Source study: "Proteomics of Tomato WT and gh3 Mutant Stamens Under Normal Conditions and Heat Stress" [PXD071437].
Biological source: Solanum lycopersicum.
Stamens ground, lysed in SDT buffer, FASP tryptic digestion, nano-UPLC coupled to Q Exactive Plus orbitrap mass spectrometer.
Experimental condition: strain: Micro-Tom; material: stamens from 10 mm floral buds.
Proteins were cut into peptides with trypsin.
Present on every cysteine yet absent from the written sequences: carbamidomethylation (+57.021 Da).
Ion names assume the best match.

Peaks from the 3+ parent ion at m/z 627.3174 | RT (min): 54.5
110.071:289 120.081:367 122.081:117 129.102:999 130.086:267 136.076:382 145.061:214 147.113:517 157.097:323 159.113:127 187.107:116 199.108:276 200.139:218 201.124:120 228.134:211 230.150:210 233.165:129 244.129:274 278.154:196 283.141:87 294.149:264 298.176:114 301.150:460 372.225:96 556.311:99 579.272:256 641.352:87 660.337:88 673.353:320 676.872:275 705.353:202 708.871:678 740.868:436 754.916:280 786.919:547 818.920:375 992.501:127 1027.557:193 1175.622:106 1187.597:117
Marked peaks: y1 at 147.113 | y2 at 278.154 | y10 at 1175.622 | y12^2 at 705.353 | y13^2 at 740.868 | y15^2 at 818.920 | b2 at 145.061 | b3 at 244.129 | b4 at 301.150 | y1-18 at 129.102 | y1-17 at 130.086 | y12-64^2 at 673.353 | y13-64^2 at 708.871 | y15-64^2 at 786.919 | b4-18 at 283.141 | int GVA at 228.134
Best candidate: SGVGVASM[Oxidation]GVM[Oxidation]RPELVMK, 0.65 / SGVGVASM[Oxidation]GVMRPELVM[Oxidation]K, 0.25
Localization is not certain.
Measured neutral mass: 1878.930 Da